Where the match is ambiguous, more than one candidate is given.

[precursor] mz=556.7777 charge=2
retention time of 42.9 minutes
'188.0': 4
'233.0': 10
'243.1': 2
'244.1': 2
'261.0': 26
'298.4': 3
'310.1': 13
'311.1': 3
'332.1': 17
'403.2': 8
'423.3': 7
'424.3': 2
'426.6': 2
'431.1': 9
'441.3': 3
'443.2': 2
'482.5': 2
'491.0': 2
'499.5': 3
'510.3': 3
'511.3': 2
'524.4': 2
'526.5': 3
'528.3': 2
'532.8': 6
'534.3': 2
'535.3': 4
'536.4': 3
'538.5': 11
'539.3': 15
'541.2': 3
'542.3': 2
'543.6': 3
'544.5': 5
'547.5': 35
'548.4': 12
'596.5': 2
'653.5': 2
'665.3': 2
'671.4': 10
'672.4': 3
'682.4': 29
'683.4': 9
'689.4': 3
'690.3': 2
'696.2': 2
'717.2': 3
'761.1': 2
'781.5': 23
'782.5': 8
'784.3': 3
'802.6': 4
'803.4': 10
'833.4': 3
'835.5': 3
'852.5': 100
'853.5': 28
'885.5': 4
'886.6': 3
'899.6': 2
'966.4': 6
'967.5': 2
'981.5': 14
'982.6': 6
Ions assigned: 310.1: y2 +YK, 423.3: y3 +L, 682.4: y5 +QM, 781.5: y6 +V, 852.5: y7 +A, 981.5: y8 +E, 261.0: b2 +ME, 332.1: b3 +A, 431.1: b4 +V, 690.3: b6 +QM, 803.4: b7 +L, 966.4: b8 +Y, 665.3: y5-NH3, 835.5: y7-NH3, 243.1: b2-H2O, 541.2: b5-H2O, 233.0: a2, 403.2: a4, 547.5: parent-H2O++, 424.3: y3 M+1, 683.4: y5 M+1, 782.5: y6 M+1, 853.5: y7 M+1, 967.5: b8 M+1, 982.6: y8 M+1
Leading candidate: MEAVQMLYK - 0.99
Mods: none; Elemental formula: C49H81N11O14S2; Monoisotopic mass: 1111.5406 Da; Precursor mass error: +0.2 ppm; Bond coverage: 7 of 8

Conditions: Sample conditions: run type: fraction series; organism: Methanosaeta and Candidatus Velamenicoccus archaeovorus (enrichment culture); material: cells; medium: methanogenic medium with limonene as carbon source; extract: 10 000 S pellet (10kS cells); fraction: gel slice 01. Digestion: trypsin. The peptide ions were fragmented by CID; the mass spectrometer was LTQ Orbitrap Velos. The fragment scans are low resolution (about ±0.5 m/z).